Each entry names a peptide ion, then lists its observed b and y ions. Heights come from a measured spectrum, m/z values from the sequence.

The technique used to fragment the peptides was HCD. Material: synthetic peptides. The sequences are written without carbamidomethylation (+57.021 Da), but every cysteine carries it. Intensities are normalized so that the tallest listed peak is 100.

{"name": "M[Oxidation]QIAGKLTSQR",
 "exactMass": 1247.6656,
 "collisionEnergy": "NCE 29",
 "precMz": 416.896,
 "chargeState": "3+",
 "peaks": [[491.257, 100, "y4"], [604.341, 73, "y5"], [430.751, 63, "y8++"], [390.210, 46, "y3"], [487.293, 30, "y9++"], [395.233, 29, "y7++"], [175.119, 25, "y1"], [276.101, 22, "b2"], [789.458, 14, "y7"], [389.185, 13, "b3"], [860.495, 12, "y8"], [366.722, 10, "y6++"], [303.178, 8, "y2"], [732.436, 4, "y6"], [302.674, 2, "y5++"], [517.244, 2, "b5"], [323.173, 2, "b6++"], [551.322, 2, "y10++"], [645.339, 2, "b6"], [246.132, 2, "y4++"], [195.608, 1, "y3++"]]}

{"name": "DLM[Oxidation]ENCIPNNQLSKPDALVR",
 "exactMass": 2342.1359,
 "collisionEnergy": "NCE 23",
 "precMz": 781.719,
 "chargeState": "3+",
 "peaks": [[726.402, 100, "y13++"], [984.502, 27, "y17++"], [919.981, 24, "y16++"], [862.959, 20, "y15++"], [376.154, 9, "b3"], [892.354, 8, "b7"], [779.270, 8, "b6"], [670.388, 7, "y6"], [619.239, 6, "b5"], [505.196, 6, "b4"], [1058.020, 4, "y18++"], [229.118, 3, "b2"], [677.875, 2, "y12++"], [563.833, 2, "y10++"], [458.309, 1, "y4"], [499.803, 1, "y9++"], [885.515, 1, "y8"]]}

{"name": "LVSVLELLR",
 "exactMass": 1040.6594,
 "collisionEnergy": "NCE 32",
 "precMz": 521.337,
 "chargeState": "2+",
 "peaks": [[829.514, 100, "y7"], [213.160, 31, "b2"], [643.414, 28, "y5"], [530.330, 13, "y4"], [742.482, 9, "y6"], [300.192, 8, "b3"], [401.287, 7, "y3"], [928.583, 6, "y8"], [175.119, 6, "y1"], [288.203, 3, "y2"], [322.211, 1, "y5++"], [399.260, 1, "b4"], [371.745, 1, "y6++"], [464.795, 1, "y8++"], [415.261, 1, "y7++"], [641.387, 1, "b6"], [754.471, 1, "b7"]]}

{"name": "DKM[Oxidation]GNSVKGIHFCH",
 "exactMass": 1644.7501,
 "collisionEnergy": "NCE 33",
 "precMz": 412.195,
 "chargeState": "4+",
 "peaks": [[156.077, 100, "y1"], [449.721, 48, "y7++"], [300.621, 33, "y4++"], [463.176, 32, "y3"], [385.674, 22, "y6++"], [316.107, 22, "y2"], [600.235, 13, "y4"], [770.340, 11, "y6"], [542.771, 11, "y9++"], [419.205, 11, "y11+++"], [244.129, 10, "b2"], [499.255, 9, "y8++"], [362.183, 8, "y9+++"], [628.304, 6, "y11++"], [468.217, 5, "y12+++"], [400.198, 5, "y10+++"], [357.163, 4, "y5++"], [467.227, 4, "b9++"], [599.793, 3, "y10++"], [448.186, 3, "b4"], [395.201, 3, "b11+++"], [898.435, 3, "y7"], [649.261, 3, "b6"], [232.092, 3, "y3++"], [300.150, 2, "y7+++"], [562.229, 2, "b5"], [325.134, 2, "b6++"], [391.165, 2, "b3"], [592.298, 2, "b11++"], [333.173, 2, "y8+++"], [281.618, 1, "b5++"], [713.319, 1, "y5"], [444.224, 1, "b12+++"], [523.769, 1, "b10++"], [510.915, 1, "y13+++"], [196.086, 1, "b3++"]]}

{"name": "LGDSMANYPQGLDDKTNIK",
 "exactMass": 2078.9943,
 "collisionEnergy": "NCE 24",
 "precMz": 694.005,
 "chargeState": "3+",
 "peaks": [[788.902, 100, "y14++"], [983.962, 55, "y18++"], [614.830, 55, "y11++"], [753.383, 39, "y13++"], [854.422, 36, "y15++"], [897.938, 36, "y16++"], [955.452, 34, "y17++"], [696.362, 32, "y12++"], [286.140, 20, "b3"], [171.113, 17, "b2"], [1228.653, 15, "y11"], [373.172, 11, "b4"], [504.212, 9, "b5"], [502.275, 6, "y9++"], [1003.542, 5, "y9"], [833.436, 5, "y7"], [575.249, 5, "b6"], [852.356, 4, "b8"], [147.113, 4, "y1"], [689.292, 4, "b7"], [718.409, 3, "y6"], [603.382, 3, "y5"], [359.708, 2, "y6++"], [302.195, 2, "y5++"], [475.287, 2, "y4"], [417.222, 2, "y7++"], [946.520, 2, "y8"], [566.304, 2, "y10++"], [1131.600, 2, "y10"], [260.197, 2, "y2"], [910.910, 1, "b17++"], [1391.717, 1, "y12"], [967.452, 1, "b18++"], [473.764, 1, "y8++"], [1077.467, 1, "b10"], [374.240, 1, "y3"], [1134.488, 1, "b11"]]}

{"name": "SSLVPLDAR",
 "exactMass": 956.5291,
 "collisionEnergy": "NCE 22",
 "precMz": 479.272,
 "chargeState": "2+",
 "peaks": [[571.320, 100, "y5"], [288.155, 34, "b3"], [387.224, 22, "b4"], [286.164, 11, "y5++"], [670.388, 11, "y6"], [783.472, 4, "y7"], [246.156, 4, "y2"], [175.071, 3, "b2"], [335.698, 3, "y6++"], [175.119, 1, "y1"], [474.267, 1, "y4"], [392.240, 1, "y7++"], [361.183, 1, "y3"], [712.388, 1, "b7"], [484.277, 1, "b5"], [435.756, 1, "y8++"], [870.504, 1, "y8"], [597.361, 1, "b6"]]}

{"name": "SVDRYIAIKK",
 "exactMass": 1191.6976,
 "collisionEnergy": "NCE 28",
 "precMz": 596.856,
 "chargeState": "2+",
 "peaks": [[918.504, 100, "b8"], [1046.599, 51, "b9"], [805.420, 47, "b7"], [275.208, 28, "y2"], [147.113, 28, "y1"], [734.383, 11, "b6"], [446.292, 8, "y7++"], [459.329, 5, "y4"], [388.292, 4, "y3"], [621.299, 3, "b5"], [458.236, 3, "b4"], [187.108, 2, "b2"], [523.803, 2, "b9++"], [1006.604, 2, "y8"], [403.214, 1, "b7++"], [367.695, 1, "b6++"]]}

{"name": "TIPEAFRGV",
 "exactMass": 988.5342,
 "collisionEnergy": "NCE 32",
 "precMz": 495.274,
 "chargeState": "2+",
 "peaks": [[388.208, 100, "y7++"], [775.410, 91, "y7"], [549.314, 59, "y5"], [678.357, 53, "y6"], [215.139, 8, "b2"], [478.277, 7, "y4"], [331.209, 2, "y3"], [118.086, 1, "y1"], [175.108, 1, "y2"]]}

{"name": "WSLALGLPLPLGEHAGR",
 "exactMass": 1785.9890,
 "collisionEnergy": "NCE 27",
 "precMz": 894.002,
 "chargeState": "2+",
 "peaks": [[1046.574, 100, "y10"], [1216.680, 30, "y12"], [836.437, 17, "y8"], [628.345, 11, "b6"], [741.429, 11, "b7"], [458.240, 10, "b4"], [1329.764, 8, "y13"], [1159.658, 7, "y11"], [440.236, 7, "y4"], [387.203, 5, "b3"], [571.324, 4, "b5"], [523.791, 4, "y10++"], [274.119, 3, "b2"], [1400.801, 3, "y14"], [757.446, 3, "y15++"], [626.300, 3, "y6"], [232.140, 2, "y2"], [665.385, 2, "y13++"], [700.904, 2, "y14++"], [949.521, 2, "y9"], [303.178, 2, "y3"], [418.722, 1, "y8++"], [608.844, 1, "y12++"], [580.333, 1, "y11++"], [951.566, 1, "b9"], [800.962, 1, "y16++"], [175.119, 1, "y1"], [739.385, 1, "y7"], [569.279, 1, "y5"], [1484.826, 1, "b14"], [1513.885, 1, "y15"], [1555.863, 1, "b15"], [475.264, 1, "y9++"]]}

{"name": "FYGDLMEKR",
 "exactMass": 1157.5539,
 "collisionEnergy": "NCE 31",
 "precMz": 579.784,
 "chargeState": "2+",
 "peaks": [[848.429, 100, "y7"], [676.381, 24, "y5"], [506.250, 21, "y8++"], [1011.493, 18, "y8"], [563.297, 13, "y4"], [303.214, 13, "y2"], [424.718, 12, "y7++"], [311.139, 10, "b2"], [791.408, 9, "y6"], [175.119, 9, "y1"], [432.257, 5, "y3"], [483.187, 4, "b4"], [368.160, 3, "b3"], [396.208, 2, "y6++"], [338.694, 2, "y5++"]]}

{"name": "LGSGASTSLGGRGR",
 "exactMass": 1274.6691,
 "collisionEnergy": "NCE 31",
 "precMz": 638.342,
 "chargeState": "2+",
 "peaks": [[553.289, 100, "y12++"], [581.800, 91, "y13++"], [890.480, 46, "y9"], [473.235, 42, "b6"], [171.113, 40, "b2"], [702.401, 36, "y7"], [175.119, 34, "y1"], [502.284, 34, "y5"], [509.773, 34, "y11++"], [803.448, 30, "y8"], [1044.543, 28, "b12"], [386.203, 27, "b5"], [232.140, 27, "y2"], [445.744, 15, "y9++"], [615.369, 12, "y6"], [1101.565, 9, "b13"], [402.228, 7, "y8++"]]}

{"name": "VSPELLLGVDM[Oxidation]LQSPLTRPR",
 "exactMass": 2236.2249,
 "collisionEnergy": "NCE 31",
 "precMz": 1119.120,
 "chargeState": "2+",
 "peaks": [[607.837, 100, "y10++"], [639.371, 38, "b6"], [809.477, 35, "b8"], [1214.667, 28, "y10"], [913.022, 24, "y16++"], [752.455, 24, "b7"], [272.172, 23, "y2"], [1026.070, 18, "y18++"], [1023.572, 18, "b10"], [175.119, 15, "y1"], [526.287, 15, "b5"], [739.457, 13, "y6"], [908.545, 12, "b9"], [826.489, 9, "y7"], [1598.868, 9, "y14"], [1485.784, 9, "y13"], [665.351, 9, "y11++"], [1411.750, 9, "b13"]]}

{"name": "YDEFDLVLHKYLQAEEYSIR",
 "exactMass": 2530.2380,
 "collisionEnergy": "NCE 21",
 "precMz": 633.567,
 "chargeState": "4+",
 "peaks": [[751.723, 100, "y18+++"], [790.065, 72, "y19+++"], [279.098, 45, "b2"], [708.709, 29, "y17+++"], [667.341, 18, "y5"], [622.309, 17, "b15+++"], [538.298, 16, "y4"], [825.436, 11, "y13++"], [768.890, 11, "b12++"], [768.894, 11, "y12++"], [659.686, 10, "y16+++"], [408.140, 10, "b3"], [375.235, 9, "y3"], [621.344, 9, "y15+++"], [796.384, 8, "y6"], [665.323, 8, "b16+++"], [867.421, 7, "y7"], [868.438, 5, "b14++"], [579.294, 5, "b14+++"], [670.235, 4, "b5"], [783.320, 4, "b6"], [550.626, 4, "y13+++"], [997.481, 4, "b16++"], [498.243, 3, "y8++"], [269.653, 3, "y4++"], [555.615, 3, "b13+++"], [175.119, 2, "y1"], [882.388, 2, "b7"], [874.970, 2, "y14++"], [700.364, 2, "y11++"], [434.214, 2, "y7++"], [512.929, 2, "b12+++"], [512.932, 2, "y12+++"], [583.649, 2, "y14+++"], [989.026, 2, "y16++"], [832.920, 2, "b13++"], [398.695, 2, "y6++"], [932.959, 1, "b15++"], [288.203, 1, "y2"], [555.209, 1, "b4"], [995.472, 1, "b8"], [995.479, 1, "y8"], [334.174, 1, "y5++"], [630.817, 1, "b10++"], [931.512, 1, "y15++"]]}